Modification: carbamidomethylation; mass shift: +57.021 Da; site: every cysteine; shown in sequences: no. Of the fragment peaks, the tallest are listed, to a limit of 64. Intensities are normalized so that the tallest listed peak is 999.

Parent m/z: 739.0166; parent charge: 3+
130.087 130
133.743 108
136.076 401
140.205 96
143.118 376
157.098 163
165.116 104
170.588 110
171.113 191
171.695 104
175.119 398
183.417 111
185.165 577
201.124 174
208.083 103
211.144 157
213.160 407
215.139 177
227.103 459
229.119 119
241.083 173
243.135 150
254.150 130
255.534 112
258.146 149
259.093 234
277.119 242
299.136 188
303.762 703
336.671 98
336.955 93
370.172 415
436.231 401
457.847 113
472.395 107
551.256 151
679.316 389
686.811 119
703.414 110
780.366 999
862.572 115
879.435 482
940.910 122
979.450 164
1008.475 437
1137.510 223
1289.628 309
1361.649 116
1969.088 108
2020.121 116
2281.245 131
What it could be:
* VAFEYPSNAVEEVTQDNFR - firm, 99%
Mods: none; Calculated monoisotopic mass: 2214.0229 Da; Protein's organism: Equus caballus; Observed mass: 2214.028 Da
Peaks accounted for:
136.076 imm(Y)
143.118 a2
171.113 b2
175.119 y1
201.124 internal VT
229.119 internal VE
241.083 internal EE-H2O
259.093 internal EE
277.119 internal FE
299.136 internal PSN
370.172 internal PSNA
436.231 y3
551.256 y4
679.316 y5
780.366 y6
879.435 y7
940.910 y16-NH3²⁺
979.450 b9
1008.475 y8
1137.510 y9
1289.628 y11-H2O

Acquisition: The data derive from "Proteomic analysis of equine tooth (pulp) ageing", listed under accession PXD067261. Organism: Equus caballus. Experimental condition: material: dental pulp of cheek tooth; extract: guanidine hydrochloride extract. Digestion protease: trypsin. Recorded on Q Exactive HF.